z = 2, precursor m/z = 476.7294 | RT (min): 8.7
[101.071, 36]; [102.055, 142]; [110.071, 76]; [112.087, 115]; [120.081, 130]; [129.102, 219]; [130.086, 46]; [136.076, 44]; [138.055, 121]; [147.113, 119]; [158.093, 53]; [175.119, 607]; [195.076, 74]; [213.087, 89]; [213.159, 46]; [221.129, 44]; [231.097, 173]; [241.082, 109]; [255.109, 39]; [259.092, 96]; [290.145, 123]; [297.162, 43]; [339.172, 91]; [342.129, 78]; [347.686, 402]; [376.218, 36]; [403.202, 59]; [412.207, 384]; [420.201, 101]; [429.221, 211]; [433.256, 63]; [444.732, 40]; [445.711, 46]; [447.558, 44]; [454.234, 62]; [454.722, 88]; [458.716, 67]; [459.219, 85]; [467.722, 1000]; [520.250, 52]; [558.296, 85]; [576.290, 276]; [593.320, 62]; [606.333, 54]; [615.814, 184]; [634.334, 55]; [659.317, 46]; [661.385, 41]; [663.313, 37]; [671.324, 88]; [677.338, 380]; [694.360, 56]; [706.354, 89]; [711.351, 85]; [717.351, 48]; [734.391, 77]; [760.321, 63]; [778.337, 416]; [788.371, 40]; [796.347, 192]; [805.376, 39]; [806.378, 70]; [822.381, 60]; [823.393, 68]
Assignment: EETFRDR (98%)
PTMs: none
Precursor error: +3.4 ppm
From protein: NfeD-like C-terminal domain-containing protein (Amuc_1624, B2UM00)
Position in protein: 25-31
Taxon: Akkermansia muciniphila
Measured neutral mass: 951.444 Da
Order not fixed by the main ion series: F4-R5
Peak assignments:
- 102.055: a1
- 112.087: imm R-17
- 120.081: imm F
- 158.093: y1-17
- 175.119: y1
- 231.097: a2
- 241.082: b2-18
- 259.092: b2
- 290.145: y2
- 297.162: y4^2+
- 339.172: y5-17^2+
- 342.129: b3-18
- 347.686: y5^2+
- 403.202: y6-18^2+
- 412.207: y6^2+
- 429.221: y3-17
- 467.722: p-18^2+
- 520.250: internal TFRD
- 576.290: y4-17
- 593.320: y4
- 663.313: b5
- 677.338: y5-17
- 694.360: y5
- 760.321: b6-18
- 778.337: b6
- 806.378: y6-17

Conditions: Sample from Akkermansia muciniphila ATCC BAA-835. Conditions of this sample: strain: MucT (ATCC BAA-835); material: cells; medium: basal medium; treatment: vehicle control; time: 21 h. Peptides were produced with trypsin as the protease. Fragment spectra were generated by HCD and measured on Orbitrap Exploris 480.